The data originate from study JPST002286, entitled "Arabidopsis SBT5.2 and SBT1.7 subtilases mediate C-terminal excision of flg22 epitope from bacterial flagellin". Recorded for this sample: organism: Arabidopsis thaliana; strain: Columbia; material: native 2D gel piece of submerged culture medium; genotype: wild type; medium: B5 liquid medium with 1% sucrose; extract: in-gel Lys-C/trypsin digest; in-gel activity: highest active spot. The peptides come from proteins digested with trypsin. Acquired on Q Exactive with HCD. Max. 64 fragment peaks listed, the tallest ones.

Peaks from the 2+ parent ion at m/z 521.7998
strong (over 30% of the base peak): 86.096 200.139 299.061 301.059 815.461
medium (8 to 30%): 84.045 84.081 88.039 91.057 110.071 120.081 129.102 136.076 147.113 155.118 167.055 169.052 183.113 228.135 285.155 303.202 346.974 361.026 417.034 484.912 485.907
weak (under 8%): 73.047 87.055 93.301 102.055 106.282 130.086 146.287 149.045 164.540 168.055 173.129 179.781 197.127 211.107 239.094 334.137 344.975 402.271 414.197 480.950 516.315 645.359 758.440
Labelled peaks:
147.113 → y(1)
303.202 → y(3)
402.271 → y(4)
516.315 → y(5)
645.359 → y(6)
758.440 → y(7)
815.461 → y(8)
228.135 → b(2)
285.155 → b(3)
129.102 → y(1)-H2O
130.086 → y(1)-NH3
211.107 → b(2)-NH3
87.055 → a(1)
200.139 → a(2)
414.197 → internal GLEN
84.045 → imm. E-H2O
84.081 → imm. K-NH3
86.096 → imm. L/I
102.055 → imm. E
Call: NLGLENVGVK [0.99]
Modified residues: none; Formula: C45H79N13O15; Precursor error: +3.1 ppm; Bonds covered: 7 of 9; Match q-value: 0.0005; Precursor neutral mass: 1041.585 Da; Residues the ladder does not order: N1-L2, G8-V9